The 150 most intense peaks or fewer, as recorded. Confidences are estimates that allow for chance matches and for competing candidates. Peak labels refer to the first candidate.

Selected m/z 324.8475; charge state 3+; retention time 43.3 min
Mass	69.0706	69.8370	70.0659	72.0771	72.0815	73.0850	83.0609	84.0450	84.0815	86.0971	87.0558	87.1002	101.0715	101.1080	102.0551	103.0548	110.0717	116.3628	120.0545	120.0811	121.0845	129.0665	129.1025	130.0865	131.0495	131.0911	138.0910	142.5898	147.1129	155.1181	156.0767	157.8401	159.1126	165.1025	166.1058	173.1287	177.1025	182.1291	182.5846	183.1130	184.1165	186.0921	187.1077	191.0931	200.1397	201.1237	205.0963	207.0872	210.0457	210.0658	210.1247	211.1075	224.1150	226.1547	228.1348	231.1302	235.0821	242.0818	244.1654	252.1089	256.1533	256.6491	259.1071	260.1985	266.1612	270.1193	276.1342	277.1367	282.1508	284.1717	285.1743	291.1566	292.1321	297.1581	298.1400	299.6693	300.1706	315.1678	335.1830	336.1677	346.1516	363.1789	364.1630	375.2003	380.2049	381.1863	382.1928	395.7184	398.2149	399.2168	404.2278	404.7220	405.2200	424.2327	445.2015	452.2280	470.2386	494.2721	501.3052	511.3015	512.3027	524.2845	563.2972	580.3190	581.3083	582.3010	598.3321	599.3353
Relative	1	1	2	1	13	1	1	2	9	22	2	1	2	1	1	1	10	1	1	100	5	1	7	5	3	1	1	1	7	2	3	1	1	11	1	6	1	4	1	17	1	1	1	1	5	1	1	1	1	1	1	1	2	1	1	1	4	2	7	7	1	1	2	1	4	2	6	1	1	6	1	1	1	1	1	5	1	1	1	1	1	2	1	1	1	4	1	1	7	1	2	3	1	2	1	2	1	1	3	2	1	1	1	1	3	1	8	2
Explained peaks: Imm-V at 72.0815; Imm-V 13C at 73.0850; Imm-Q-NH3 at 84.0450; Imm-K-NH3 at 84.0815; Imm-L/I at 86.0971; Imm-N at 87.0558; Imm-L/I 13C at 87.1002; Imm-Q at 101.0715; Imm-K at 101.1080; Imm-H at 110.0717; Imm-F at 120.0811; Imm-F 13C at 121.0845; y(1)-H2O at 129.1025; y(1)-NH3 at 130.0865; y(1)-NH3 13C at 131.0911; y(2)^2 at 142.5898; y(1) at 147.1129; VS-CO internal at 159.1126; SI-CO internal at 173.1287; SI-H2O internal at 183.1130; SI-H2O internal 13C at 184.1165; VS internal at 187.1077; QV-CO internal at 200.1397; SI internal at 201.1237; NH-CO internal at 224.1150; QV internal at 228.1348; NH internal at 252.1089; y(4)^2 at 256.1533; b(2)-NH3 at 259.1071; y(2)-H2O at 266.1612; b(2) at 276.1342; b(2) 13C at 277.1367; y(2) at 284.1717; y(2) 13C at 285.1743; y(5)-NH3^2 at 291.1566; QVS-H2O internal at 297.1581; y(5)^2 at 299.6693; y(5)^2 13C at 300.1706; QVS internal at 315.1678; b(3) at 375.2003; y(3)-H2O at 380.2049; y(3)-NH3 at 381.1863; y(3)-NH3 13C at 382.1928; y(3) at 398.2149; y(3) 13C at 399.2168; y(7)-H2O^2 at 404.2278; y(7)-NH3^2 at 404.7220; y(7)-NH3^2 13C at 405.2200; SINH internal at 452.2280; y(4)-NH3 at 494.2721; y(4) at 511.3015; y(4) 13C at 512.3027; y(5)-H2O at 580.3190; y(5)-NH3 at 581.3083; y(5) at 598.3321; y(5) 13C at 599.3353
Proposed sequence: FQVSINHK
Reliability: 99%
PTMs: none; Elemental formula: C44H69N13O12; Calculated monoisotopic mass: 971.5189 Da; Mass error: +1.9 ppm; Bond coverage: 6 of 7; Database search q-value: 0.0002; From protein: 32 kDa beta-galactoside-binding lectin lec-3 (lec-3, Q09581); Species: Caenorhabditis elegans; Precursor neutral mass: 971.521 Da

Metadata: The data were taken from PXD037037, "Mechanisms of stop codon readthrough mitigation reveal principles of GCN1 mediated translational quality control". Species listed for the study: Caenorhabditis elegans and Homo sapiens. Digestion protease: trypsin. The instrument in this experiment was Q Exactive HF; ions were fragmented by HCD.